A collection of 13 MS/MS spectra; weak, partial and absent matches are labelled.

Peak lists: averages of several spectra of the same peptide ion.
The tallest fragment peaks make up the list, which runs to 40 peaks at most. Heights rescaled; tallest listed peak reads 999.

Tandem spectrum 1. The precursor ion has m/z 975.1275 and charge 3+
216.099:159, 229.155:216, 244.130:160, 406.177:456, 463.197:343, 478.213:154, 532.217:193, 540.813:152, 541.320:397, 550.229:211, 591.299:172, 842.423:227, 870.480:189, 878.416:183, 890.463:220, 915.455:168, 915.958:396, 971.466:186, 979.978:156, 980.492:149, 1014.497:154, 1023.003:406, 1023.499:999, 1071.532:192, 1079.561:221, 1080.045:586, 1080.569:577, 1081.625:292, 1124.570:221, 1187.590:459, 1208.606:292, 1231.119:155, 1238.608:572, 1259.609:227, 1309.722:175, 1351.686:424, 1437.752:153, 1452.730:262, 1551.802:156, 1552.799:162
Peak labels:
m/z 541.320: y4
m/z 870.480: y7 +SEI
m/z 540.813: y9^2 +PL
m/z 1309.722: y11 +N[+0.9840]N
m/z 1437.752: y12 +Q
m/z 1552.799: y13 +D
m/z 842.423: y14^2 +M
m/z 915.958: y15^2 +F
m/z 979.978: y16^2 +Q
m/z 1023.499: y17^2 +S
m/z 1080.045: y18^2 +L
m/z 1187.590: y20^2 +SQ
m/z 1231.119: y21^2 +S
m/z 1259.609: y22^2 +G
m/z 406.177: b3 +E[-18.0106]FF
m/z 463.197: b4 +G
m/z 550.229: b5 +S
m/z 878.416: b8 +SQL
m/z 971.466: y16-17^2
m/z 1014.497: y17-18^2
m/z 1071.532: y18-17^2
m/z 532.217: b5-18
m/z 216.099: int. SQ
m/z 980.492: y16^2 iso1
Proposed sequence: E[-18.0106]FFGSSQLSQFMDQN[+0.9840]NPLSEITHKR
Match confidence: possible
Could also be: E[-18.0106]FFGSSQLSQFMDQNN[+0.9840]PLSEITHKR, possible

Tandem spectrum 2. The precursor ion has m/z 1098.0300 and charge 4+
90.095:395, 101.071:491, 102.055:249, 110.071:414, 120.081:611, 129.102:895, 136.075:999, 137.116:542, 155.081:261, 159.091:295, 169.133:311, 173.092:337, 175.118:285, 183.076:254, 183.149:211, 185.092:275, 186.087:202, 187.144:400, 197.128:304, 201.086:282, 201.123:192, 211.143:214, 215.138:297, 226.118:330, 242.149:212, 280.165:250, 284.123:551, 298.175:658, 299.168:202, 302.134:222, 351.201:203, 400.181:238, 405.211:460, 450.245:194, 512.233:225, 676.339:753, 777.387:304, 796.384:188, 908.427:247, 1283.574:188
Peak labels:
m/z 175.118: y1 +R
m/z 450.245: y3 +QF
m/z 676.339: y5 +PE
m/z 777.387: y6 +T
m/z 908.427: y7 +M
m/z 1283.574: y10 +NNF
m/z 201.086: b2 +EA
m/z 302.134: b3 +T
m/z 183.076: b2-18
m/z 284.123: b3-18
m/z 512.233: b5-18
m/z 796.384: b8-18
m/z 102.055: a1
m/z 173.092: a2
m/z 169.133: int. PV-28
m/z 186.087: int. NA
m/z 187.144: int. TI-28
m/z 197.128: int. PV
m/z 201.123: int. VT
m/z 215.138: int. TI
m/z 226.118: int. QP
m/z 280.165: int. PVT-18
m/z 298.175: int. PVT
m/z 299.168: int. NAL
m/z 400.181: int. DVNA
m/z 101.071: immonium Q
m/z 120.081: immonium F
m/z 136.075: immonium Y
Proposed sequence: EATIDVNALAAKQPVTEQEIASYYEQN[+0.9840]KNNFMTPEQFR
Match confidence: possible
Could also be: EATIDVN[+0.9840]ALAAKQPVTEQEIASYYEQNKNNFMTPEQFR, unlikely; EATIDVNALAAKQPVTEQEIASYYEQNKN[+0.9840]NFMTPEQFR, unlikely

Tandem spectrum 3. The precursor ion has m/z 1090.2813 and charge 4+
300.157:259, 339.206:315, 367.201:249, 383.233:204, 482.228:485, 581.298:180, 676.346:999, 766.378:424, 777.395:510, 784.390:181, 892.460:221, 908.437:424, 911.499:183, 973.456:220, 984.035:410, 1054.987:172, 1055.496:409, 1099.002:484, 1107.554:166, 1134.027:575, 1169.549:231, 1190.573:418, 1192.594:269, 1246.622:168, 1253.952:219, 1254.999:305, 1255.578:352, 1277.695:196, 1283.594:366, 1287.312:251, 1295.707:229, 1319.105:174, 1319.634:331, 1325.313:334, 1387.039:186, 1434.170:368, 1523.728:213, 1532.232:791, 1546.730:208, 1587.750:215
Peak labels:
m/z 676.346: y5
m/z 777.395: y6 +T
m/z 908.437: y7 +M
m/z 1169.549: y9 +NF
m/z 1283.594: y10 +N
m/z 973.456: y15^2
m/z 1054.987: y16^2 +Y
m/z 1134.027: y18^2 +AS
m/z 1190.573: y19^2 +I
m/z 1319.105: y21^2 +QE
m/z 1434.170: y23^2 +TE
m/z 1532.232: y25^2 +PV
m/z 1253.952: y32^3
m/z 1325.313: y34^3 +DV
m/z 784.390: b8
m/z 1295.707: b13
m/z 1587.750: y26-17^2
m/z 367.201: b4-18
m/z 482.228: b5-18
m/z 581.298: b6-18
m/z 766.378: b8-18
m/z 1277.695: b13-18
m/z 300.157: int. AID
m/z 1055.496: y16^2 iso1
Proposed sequence: EAAIDVNALAAKQPVTEQEIASYYEQNKNNFMTPEQFR
Match confidence: probable
Monoisotopic mass: 4357.0961 Da

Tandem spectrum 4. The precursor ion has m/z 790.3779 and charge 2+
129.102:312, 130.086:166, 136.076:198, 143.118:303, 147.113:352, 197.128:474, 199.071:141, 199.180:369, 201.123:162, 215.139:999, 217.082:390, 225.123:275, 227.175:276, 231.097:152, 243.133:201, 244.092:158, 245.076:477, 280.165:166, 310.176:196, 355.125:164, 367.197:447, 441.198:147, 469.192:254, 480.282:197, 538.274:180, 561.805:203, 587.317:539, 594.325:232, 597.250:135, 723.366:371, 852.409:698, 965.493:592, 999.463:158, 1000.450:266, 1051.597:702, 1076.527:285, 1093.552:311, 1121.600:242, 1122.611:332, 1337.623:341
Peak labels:
m/z 147.113: y1 +K
m/z 310.176: y2 +Y
m/z 367.197: y3 +G
m/z 480.282: y4 +L
m/z 594.325: y5 +N
m/z 723.366: y6 +E
m/z 852.409: y7 +E
m/z 965.493: y8 +L
m/z 1093.552: y9 +Q
m/z 1337.623: y11 +N[+0.9840]E
m/z 243.133: b2 +EL
m/z 129.102: y1-18
m/z 130.086: y1-17
m/z 1076.527: y9-17
m/z 538.274: y9-18^2
m/z 225.123: b2-18
m/z 469.192: b4-18
m/z 597.250: b5-18
m/z 215.139: a2
m/z 217.082: int. N[+0.9840]E-28
m/z 244.092: int. EN
m/z 245.076: int. N[+0.9840]E
m/z 136.076: immonium Y
Proposed sequence: ELN[+0.9840]EQLEENLGYK
Match confidence: confident
Monoisotopic mass: 1578.7413 Da

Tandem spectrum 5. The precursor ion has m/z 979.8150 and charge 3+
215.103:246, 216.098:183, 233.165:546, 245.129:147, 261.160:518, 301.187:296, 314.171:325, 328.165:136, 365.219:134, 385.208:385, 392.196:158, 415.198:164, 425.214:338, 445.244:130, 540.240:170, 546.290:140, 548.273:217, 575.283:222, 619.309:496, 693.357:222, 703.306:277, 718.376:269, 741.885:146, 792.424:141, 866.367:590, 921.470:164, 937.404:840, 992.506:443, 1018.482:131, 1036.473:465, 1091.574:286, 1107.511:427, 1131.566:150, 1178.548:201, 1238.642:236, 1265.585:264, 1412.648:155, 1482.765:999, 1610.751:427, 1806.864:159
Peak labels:
m/z 425.214: y3 +SYR
m/z 540.240: y4 +D
m/z 703.306: y5 +Y
m/z 866.367: y6 +Y
m/z 937.404: y7 +A
m/z 1036.473: y8 +V
m/z 1107.511: y9 +A
m/z 1178.548: y10 +A
m/z 1265.585: y11 +S
m/z 1412.648: y12 +F
m/z 1610.751: y14 +PT
m/z 1806.864: y16 +PV
m/z 215.103: b2 +DV
m/z 314.171: b3 +V
m/z 385.208: b4 +A
m/z 548.273: b5 +Y
m/z 619.309: b6 +A
m/z 718.376: b7 +V
m/z 1018.482: b10 +QN[+0.9840]G
m/z 1131.566: b11 +I
m/z 445.244: int. VPTF
m/z 575.283: int. PTFSAA
Proposed sequence: DVVAYAVQN[+0.9840]GIPVPTFSAAVAYYDSYR
Match confidence: confident
Monoisotopic mass: 2936.4232 Da

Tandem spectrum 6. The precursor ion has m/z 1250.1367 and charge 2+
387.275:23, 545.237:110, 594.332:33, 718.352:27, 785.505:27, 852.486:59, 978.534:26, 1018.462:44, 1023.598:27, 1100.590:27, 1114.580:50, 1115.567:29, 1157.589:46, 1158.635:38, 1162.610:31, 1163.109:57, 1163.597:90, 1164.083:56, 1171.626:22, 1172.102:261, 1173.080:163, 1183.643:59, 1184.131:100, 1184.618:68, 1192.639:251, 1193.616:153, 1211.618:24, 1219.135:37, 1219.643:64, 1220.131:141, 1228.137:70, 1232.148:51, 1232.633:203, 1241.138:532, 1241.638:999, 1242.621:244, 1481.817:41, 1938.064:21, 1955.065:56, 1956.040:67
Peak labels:
m/z 387.275: y3 +VLR
m/z 785.505: y6 +RIE
m/z 1481.817: y12
m/z 1955.065: y16
m/z 1192.639: y20^2
m/z 545.237: b5
m/z 1018.462: b9
m/z 1163.109: b20^2
m/z 1938.064: y16-17
m/z 1183.643: y20-18^2
m/z 1184.131: y20-17^2
m/z 1241.138: prec-18^2
m/z 1241.638: prec-17^2
m/z 1163.597: b20^2 iso1
m/z 1164.083: b20^2 iso2
m/z 1184.618: y20-17^2 iso1
m/z 1956.040: y16 iso1
Proposed sequence: DTRGDTSWVPPEMIERIEVLR
Match confidence: probable
Monoisotopic mass: 2498.2588 Da

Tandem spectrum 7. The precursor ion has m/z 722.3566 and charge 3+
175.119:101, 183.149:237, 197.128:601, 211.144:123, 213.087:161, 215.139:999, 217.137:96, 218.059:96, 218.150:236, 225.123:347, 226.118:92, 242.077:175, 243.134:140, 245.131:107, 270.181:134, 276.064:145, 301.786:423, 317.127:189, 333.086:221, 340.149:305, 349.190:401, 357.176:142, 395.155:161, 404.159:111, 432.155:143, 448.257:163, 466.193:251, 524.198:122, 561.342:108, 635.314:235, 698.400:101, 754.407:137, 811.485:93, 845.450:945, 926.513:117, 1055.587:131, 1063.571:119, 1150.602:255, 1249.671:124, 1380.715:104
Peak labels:
m/z 218.150: y2 +AK
m/z 349.190: y3 +M
m/z 448.257: y4 +V
m/z 561.342: y5 +L
m/z 698.400: y6 +H
m/z 811.485: y7 +L
m/z 926.513: y8 +D
m/z 1063.571: y9 +H
m/z 1150.602: y10 +S
m/z 1249.671: y11 +V
m/z 225.123: b2 +E[-18.0106]L
m/z 340.149: b3 +D
m/z 197.128: a2
m/z 270.181: int. GVL
m/z 317.127: int. C[+57.0215]GV
m/z 333.086: int. DC[+57.0215]G
m/z 432.155: int. DC[+57.0215]GV
Proposed sequence: E[-18.0106]LDC[+57.0215]GVLM[+15.9949]VSHDLHLVMAK
Match confidence: confident
Monoisotopic mass: 2164.0479 Da

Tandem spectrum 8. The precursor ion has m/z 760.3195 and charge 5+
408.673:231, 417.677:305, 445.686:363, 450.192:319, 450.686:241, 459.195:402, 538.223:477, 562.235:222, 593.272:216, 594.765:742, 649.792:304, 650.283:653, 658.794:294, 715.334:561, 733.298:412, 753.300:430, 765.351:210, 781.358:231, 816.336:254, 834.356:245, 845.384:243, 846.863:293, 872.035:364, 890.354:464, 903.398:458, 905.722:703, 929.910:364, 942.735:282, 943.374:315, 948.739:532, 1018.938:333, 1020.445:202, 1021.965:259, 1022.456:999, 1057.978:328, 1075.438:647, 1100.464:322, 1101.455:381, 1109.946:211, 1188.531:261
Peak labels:
m/z 593.272: y5
m/z 753.300: y6 +C[+57.0215]
m/z 890.354: y7 +H
m/z 445.686: y7^2
m/z 1075.438: y9 +GQ
m/z 538.223: y9^2
m/z 1188.531: y10 +L
m/z 594.765: y10^2
m/z 658.794: y11^2 +Q
m/z 715.334: y12^2 +L
m/z 845.384: y14^2 +EM
m/z 1018.938: y17^2 +SME
m/z 1100.464: y18^2 +Y
m/z 872.035: y22^3
m/z 905.722: y23^3 +T
m/z 948.739: y24^3 +E
m/z 649.792: y11-18^2
m/z 650.283: y11-17^2
m/z 562.235: b5-18
Proposed sequence: EQGHQGN[+0.9840]TTETGGYHYSMEEMLQLGQHC[+57.0215]SMAER
Match confidence: probable
Monoisotopic mass: 3796.5610 Da

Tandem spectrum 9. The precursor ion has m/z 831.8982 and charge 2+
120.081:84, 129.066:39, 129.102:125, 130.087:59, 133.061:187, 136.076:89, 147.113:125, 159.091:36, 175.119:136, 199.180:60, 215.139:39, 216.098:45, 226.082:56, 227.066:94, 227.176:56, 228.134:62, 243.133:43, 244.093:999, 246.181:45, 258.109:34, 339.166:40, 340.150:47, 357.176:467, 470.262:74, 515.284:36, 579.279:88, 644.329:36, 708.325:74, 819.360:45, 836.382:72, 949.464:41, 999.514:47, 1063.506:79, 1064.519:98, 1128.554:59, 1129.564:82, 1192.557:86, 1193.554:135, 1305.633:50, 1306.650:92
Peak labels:
m/z 147.113: y1 +K
m/z 246.181: y2 +V
m/z 579.279: y5 +GM[+15.9949]E
m/z 708.325: y6 +E
m/z 836.382: y7 +Q
m/z 949.464: y8 +L
m/z 244.093: b2 +DQ
m/z 357.176: b3 +L
m/z 470.262: b4 +L
m/z 129.102: y1-18
m/z 130.087: y1-17
m/z 515.284: y5-64
m/z 644.329: y6-64
m/z 819.360: y7-17
m/z 226.082: b2-18
m/z 227.066: b2-17
m/z 339.166: b3-18
m/z 340.150: b3-17
m/z 216.098: a2
m/z 199.180: int. LL-28
m/z 215.139: int. LE-28
m/z 227.176: int. LL
m/z 243.133: int. LE
m/z 258.109: int. QE
Proposed sequence: DQLLEN[+0.9840]LQEGM[+15.9949]EVK
Match confidence: confident
Monoisotopic mass: 1661.7818 Da

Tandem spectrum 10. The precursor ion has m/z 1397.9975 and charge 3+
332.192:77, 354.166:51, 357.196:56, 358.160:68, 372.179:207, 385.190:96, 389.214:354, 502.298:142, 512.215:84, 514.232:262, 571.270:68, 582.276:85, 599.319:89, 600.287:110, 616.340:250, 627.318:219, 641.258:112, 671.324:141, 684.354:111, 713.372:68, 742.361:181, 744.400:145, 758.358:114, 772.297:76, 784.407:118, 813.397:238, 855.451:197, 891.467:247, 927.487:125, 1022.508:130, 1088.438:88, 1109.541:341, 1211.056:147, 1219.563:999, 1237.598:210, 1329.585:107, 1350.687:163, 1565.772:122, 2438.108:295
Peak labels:
m/z 332.192: y3 +GQK
m/z 389.214: y4 +G
m/z 502.298: y5 +L
m/z 616.340: y6 +N
m/z 744.400: y7 +Q
m/z 891.467: y8 +F
m/z 1022.508: y9 +M
m/z 1109.541: y10 +S
m/z 1237.598: y11 +Q
m/z 1350.687: y12 +L
m/z 1565.772: y14 +SQ
m/z 2438.108: y22
m/z 1219.563: y22^2
m/z 372.179: b3 +EIE
m/z 600.287: b5 +ID
m/z 713.372: b6 +L
m/z 784.407: b7 +A
m/z 855.451: b8 +A
m/z 599.319: y6-17
m/z 1211.056: y22-17^2
m/z 354.166: b3-18
m/z 582.276: b5-18
m/z 358.160: int. EID
m/z 385.190: int. PMGV
m/z 512.215: int. PPGME
m/z 514.232: int. PMGVE
m/z 627.318: int. PMGVEI
m/z 641.258: int. PPGMEE
Proposed sequence: EIEIDLAAAPMGVEIMAPPGMEEMTSQLQSMFQNLGGQK
Match confidence: probable
Monoisotopic mass: 4190.9706 Da

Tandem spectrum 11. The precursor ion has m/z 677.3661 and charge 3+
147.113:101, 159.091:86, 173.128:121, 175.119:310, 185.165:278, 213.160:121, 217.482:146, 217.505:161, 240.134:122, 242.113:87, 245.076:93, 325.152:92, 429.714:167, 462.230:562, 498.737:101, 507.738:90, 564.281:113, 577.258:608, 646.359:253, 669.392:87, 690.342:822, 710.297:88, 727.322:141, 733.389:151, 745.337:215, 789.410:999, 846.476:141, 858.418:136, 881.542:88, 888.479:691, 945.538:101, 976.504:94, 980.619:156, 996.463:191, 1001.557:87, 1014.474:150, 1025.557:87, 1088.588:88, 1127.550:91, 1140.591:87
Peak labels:
m/z 147.113: y1 +K
m/z 646.359: y6
m/z 733.389: y7 +S
m/z 846.476: y8 +L
m/z 945.538: y9 +V
m/z 669.392: y7-64
m/z 881.542: y9-64
m/z 980.619: y10-64
m/z 325.152: b3-18
Proposed sequence: ENVTSIIGN[+0.9840]GVVLSPAALM[+15.9949]K
Match confidence: likely
Could also be: EN[+0.9840]VTSIIGNGVVLSPAALM[+15.9949]K, unlikely

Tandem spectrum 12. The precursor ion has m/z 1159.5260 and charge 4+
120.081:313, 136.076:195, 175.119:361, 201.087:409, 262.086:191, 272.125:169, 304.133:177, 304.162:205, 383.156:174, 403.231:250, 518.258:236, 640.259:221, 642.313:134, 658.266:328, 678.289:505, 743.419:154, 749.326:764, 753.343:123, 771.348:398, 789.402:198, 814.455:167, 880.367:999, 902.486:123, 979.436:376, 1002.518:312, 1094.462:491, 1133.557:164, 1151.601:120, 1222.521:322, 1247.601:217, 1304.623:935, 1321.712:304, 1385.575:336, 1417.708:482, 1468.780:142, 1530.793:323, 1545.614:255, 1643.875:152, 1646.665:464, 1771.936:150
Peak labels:
m/z 175.119: y1 +R
m/z 304.162: y2 +E
m/z 403.231: y3 +V
m/z 518.258: y4 +D
m/z 678.289: y5 +C[+57.0215]
m/z 749.326: y6 +A
m/z 880.367: y7 +M
m/z 979.436: y8 +V
m/z 1094.462: y9 +D
m/z 1222.521: y10 +Q
m/z 1385.575: y11 +Y
m/z 1545.614: y12 +C[+57.0215]
m/z 1646.665: y13 +T
m/z 201.087: b2 +EA
m/z 272.125: b3 +A
m/z 658.266: b7
m/z 771.348: b8 +I
m/z 1530.793: b15
m/z 383.156: b4-18
m/z 640.259: b7-18
m/z 753.343: b8-18
m/z 262.086: int. TC[+57.0215]
m/z 120.081: immonium F
m/z 136.076: immonium Y
Proposed sequence: EAAEEAGIPLVVN[+0.9840]HVGGMFGIFFTDAESVTC[+57.0215]YQDVMAC[+57.0215]DVER
Match confidence: probable
Monoisotopic mass: 4634.0750 Da

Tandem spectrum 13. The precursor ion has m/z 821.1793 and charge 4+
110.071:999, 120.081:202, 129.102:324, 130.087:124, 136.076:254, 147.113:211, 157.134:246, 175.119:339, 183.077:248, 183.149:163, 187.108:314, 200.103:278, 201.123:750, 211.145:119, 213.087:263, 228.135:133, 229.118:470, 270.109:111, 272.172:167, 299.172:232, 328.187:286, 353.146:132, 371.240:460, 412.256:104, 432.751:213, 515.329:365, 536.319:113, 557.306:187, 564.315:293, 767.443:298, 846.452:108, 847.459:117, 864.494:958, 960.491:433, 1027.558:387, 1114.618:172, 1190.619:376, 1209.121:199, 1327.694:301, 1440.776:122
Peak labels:
m/z 175.119: y1 +R
m/z 272.172: y2 +P
m/z 371.240: y3 +V
m/z 557.306: y5 +AD
m/z 767.443: y7 +PI
m/z 864.494: y8 +P
m/z 432.751: y8^2
m/z 1027.558: y9 +Y
m/z 1190.619: y10 +Y
m/z 1440.776: y12 +LH
m/z 229.118: b2 +DL
m/z 328.187: b3 +V
m/z 564.315: b5 +VH
m/z 846.452: b9
m/z 960.491: b10 +N
m/z 201.123: a2
m/z 536.319: a5
m/z 183.149: int. PI-28
m/z 211.145: int. PI
m/z 213.087: int. PD
m/z 270.109: int. PDG
m/z 110.071: immonium H
m/z 136.076: immonium Y
m/z 847.459: b9 iso1
Proposed sequence: DLVVHPGAGNPDGTVLN[+0.9840]ALLHYYPPIADVPR
Match confidence: probable
Could also be: DLVVHPGAGN[+0.9840]PDGTVLNALLHYYPPIADVPR, unlikely
Monoisotopic mass: 3280.6881 Da

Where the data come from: The sample comes from Escherichia coli. Fragmentation | HCD.